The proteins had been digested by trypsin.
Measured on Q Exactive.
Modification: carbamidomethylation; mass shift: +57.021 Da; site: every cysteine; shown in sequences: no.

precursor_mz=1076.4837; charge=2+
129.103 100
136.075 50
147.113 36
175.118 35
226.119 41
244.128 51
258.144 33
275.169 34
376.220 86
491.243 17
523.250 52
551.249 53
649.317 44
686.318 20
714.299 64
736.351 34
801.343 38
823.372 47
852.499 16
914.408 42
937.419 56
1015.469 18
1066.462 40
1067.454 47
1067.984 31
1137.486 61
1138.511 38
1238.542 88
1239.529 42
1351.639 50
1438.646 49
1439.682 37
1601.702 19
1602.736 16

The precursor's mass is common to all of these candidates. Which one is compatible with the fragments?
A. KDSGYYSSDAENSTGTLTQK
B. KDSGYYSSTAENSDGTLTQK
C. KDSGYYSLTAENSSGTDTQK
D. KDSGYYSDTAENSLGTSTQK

Best fit: C
Count of matched b and y ions: 10 for A, 10 for B, 20 for C and 10 for D.

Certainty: very strong, 99%
Fragment matches: y1-H2O+ (129.103), y12+ (1238.542), y3+ (376.220), b6+ (714.299), y11+ (1137.486), y9+ (937.419), b5+ (551.249), a5+ (523.250), b2+ (244.128), y13+ (1351.639), immonium Y (136.075), y14+ (1438.646), y8+ (823.372), y6+ (649.317), b8+ (914.408), b2-H2O+ (226.119), y10+ (1066.462), b7+ (801.343), y1+ (147.113), y7+ (736.351), y2+ (275.169), y2-NH3+ (258.144), precursor-NH3++ (1067.984), y15+ (1601.702), b9+ (1015.469), y4+ (491.243)